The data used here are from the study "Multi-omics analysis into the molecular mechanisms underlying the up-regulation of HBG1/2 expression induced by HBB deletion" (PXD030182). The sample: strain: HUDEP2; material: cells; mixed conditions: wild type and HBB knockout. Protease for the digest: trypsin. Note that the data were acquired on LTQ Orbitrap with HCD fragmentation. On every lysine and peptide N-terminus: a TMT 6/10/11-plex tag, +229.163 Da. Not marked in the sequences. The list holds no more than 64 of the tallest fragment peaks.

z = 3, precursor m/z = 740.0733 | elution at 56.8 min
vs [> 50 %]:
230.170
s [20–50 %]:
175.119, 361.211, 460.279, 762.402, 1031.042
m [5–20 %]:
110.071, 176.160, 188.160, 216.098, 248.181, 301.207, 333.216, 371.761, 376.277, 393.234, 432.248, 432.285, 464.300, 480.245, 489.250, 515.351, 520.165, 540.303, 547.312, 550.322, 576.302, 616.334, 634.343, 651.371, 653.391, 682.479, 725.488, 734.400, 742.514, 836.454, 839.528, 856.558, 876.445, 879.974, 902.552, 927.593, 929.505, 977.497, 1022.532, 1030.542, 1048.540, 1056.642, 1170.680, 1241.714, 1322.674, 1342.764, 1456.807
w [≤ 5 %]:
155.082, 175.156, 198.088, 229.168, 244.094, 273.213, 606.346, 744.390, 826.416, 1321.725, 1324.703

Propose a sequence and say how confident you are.
#1 MVSSQNTANEANPLKR [0.99]

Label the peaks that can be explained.
175.119 y1 | 198.088 int SQ-18 | 216.098 int SQ | 230.170 cleaved tag | 244.094 int NE | 333.216 a1 | 361.211 b1 | 371.761 y4^2 | 432.285 a2 | 460.279 b2 | 464.300 y6^2 | 515.351 y2-17 | 547.312 b3 | 606.346 a4 | 616.334 b4-18 | 634.343 b4 | 725.488 y4-17 | 734.400 parent-17^3 | 742.514 y4 | 744.390 b5-18 | 762.402 b5 | 836.454 y13^2 | 839.528 y5-17 | 856.558 y5 | 876.445 b6 | 879.974 y14^2 | 927.593 y6 | 929.505 y15^2 | 977.497 b7 | 1056.642 y7 | 1170.680 y8 | 1241.714 y9 | 1342.764 y10 | 1456.807 y11

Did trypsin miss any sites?
Cleavage did not occur after K15; the total is 1.

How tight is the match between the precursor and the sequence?
Theoretical m/z = 740.0720, thus error = +1.8 ppm.

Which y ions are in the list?
y1, y4, y5, y6, y7, y8, y9, y10, y11, y13, y14 and y15.